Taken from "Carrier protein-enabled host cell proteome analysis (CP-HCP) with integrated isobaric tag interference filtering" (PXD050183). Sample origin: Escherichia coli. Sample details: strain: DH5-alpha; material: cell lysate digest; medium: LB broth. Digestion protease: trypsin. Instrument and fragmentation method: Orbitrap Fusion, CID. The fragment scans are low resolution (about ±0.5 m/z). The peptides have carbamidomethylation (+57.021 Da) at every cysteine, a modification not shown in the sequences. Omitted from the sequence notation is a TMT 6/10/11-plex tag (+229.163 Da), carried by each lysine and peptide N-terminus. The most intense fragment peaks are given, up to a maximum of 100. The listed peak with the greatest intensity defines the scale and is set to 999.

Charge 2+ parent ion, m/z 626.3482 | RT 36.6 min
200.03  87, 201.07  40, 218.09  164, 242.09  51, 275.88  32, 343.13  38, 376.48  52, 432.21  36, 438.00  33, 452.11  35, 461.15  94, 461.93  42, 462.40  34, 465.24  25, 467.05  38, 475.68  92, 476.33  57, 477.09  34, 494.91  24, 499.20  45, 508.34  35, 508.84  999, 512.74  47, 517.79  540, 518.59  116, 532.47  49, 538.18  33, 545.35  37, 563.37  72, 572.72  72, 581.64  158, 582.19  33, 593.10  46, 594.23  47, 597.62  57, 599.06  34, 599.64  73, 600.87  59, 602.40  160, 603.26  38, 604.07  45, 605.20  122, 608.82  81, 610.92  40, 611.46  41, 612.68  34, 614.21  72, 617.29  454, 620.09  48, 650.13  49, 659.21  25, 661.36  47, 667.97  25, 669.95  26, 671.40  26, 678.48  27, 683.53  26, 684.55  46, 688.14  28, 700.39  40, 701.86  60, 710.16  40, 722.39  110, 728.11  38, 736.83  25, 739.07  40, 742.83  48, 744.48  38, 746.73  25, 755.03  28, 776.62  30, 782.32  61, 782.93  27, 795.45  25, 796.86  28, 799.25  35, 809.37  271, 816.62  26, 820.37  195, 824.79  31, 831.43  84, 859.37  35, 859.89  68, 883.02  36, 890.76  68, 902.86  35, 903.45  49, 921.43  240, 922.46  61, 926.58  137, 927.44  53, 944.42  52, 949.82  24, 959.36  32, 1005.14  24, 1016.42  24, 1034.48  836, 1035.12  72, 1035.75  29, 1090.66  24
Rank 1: TGTLSMTIQA
Certainty: very strong
Modified residues: only the fixed ones
Elemental formula: C50[13C]4H95N12[15N]O18S
Monoisotopic mass: 1250.6743 Da
Mass error: +6.0 ppm
Intensity explained: 28%
Bond coverage: 3 of 9
From protein: Glycerol-3-phosphate acyltransferase (plsB, P58130)
Position in protein: 399-408
Organism: Escherichia coli
Measured neutral mass: 1250.682 Da
Stretches of unproven order: T1-L4, S5-M6, T7-I8, Q9-A10
Assignments:
| m/z | ion |
|---|---|
| 218.09 | y2 |
| 432.21 | y4 |
| 602.40 | b4 |
| 820.37 | b6 |
| 1034.48 | b8 |
| 200.03 | y2-H2O |
| 671.40 | b5-H2O |
| 461.15 | a3 |
| 921.43 | y9 or b7 |
| 617.29 | p-H2O(2+) |
| 603.26 | b4 13C |